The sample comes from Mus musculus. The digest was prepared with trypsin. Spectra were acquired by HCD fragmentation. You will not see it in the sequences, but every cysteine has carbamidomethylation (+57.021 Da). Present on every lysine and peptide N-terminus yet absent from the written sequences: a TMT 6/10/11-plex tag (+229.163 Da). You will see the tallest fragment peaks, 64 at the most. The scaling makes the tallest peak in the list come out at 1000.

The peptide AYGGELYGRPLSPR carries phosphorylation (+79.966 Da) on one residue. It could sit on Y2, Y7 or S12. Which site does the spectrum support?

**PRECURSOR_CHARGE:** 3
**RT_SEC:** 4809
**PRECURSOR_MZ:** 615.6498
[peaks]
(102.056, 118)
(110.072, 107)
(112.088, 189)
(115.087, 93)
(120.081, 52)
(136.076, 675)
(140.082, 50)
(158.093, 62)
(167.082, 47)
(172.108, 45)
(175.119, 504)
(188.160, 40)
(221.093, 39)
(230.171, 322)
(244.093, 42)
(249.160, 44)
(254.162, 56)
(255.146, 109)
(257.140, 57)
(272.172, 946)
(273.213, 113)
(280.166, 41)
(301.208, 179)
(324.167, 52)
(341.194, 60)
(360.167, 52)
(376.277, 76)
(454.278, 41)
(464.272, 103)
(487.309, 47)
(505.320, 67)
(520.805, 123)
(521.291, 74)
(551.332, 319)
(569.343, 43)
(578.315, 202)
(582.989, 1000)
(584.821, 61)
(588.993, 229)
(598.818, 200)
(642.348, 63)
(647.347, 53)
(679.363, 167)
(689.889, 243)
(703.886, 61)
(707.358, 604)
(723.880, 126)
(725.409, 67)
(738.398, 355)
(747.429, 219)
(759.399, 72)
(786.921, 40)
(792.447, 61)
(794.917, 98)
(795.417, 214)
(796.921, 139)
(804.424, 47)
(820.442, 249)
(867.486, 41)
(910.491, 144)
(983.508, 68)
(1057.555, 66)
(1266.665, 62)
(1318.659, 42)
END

The modification sits at S12, so the peptide is AYGGELYGRPLS[Phospho]PR. Putting the modification on S12 matches b9^2 at 598.818, b11^2 at 703.886 and b7 at 983.508; putting it on Y7 does not. The ions b4 at 578.315, b5 at 707.358 and b6 at 820.442 fit S12 and not Y2.

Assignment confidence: very strong, 99%
Marked peaks:
y1 +R: 175.119
y2 +P: 272.172
b1 +A: 301.208
b2 +Y: 464.272
b3 +G: 521.291
b4 +G: 578.315
b5 +E: 707.358
b6 +L: 820.442
b7 +Y: 983.508
b9^2 +GR: 598.818
b10^2 +P: 647.347
b11^2 +L: 703.886
y1-17: 158.093
y2-18: 254.162
y2-17: 255.146
y3-98: 341.194
y4-98: 454.278
y5-98: 551.332
y9-98^2: 520.805
y12-98^2: 642.348
y13-98^2: 723.880
b12-98^2: 738.398
b13-98^2: 786.921
a1: 273.213
a5: 679.363
a6: 792.447
parent-98^3: 582.989
internal YG: 221.093
internal GGE: 244.093
imm. E: 102.056
imm. R-17: 112.088
imm. Y: 136.076
intact tag: 230.171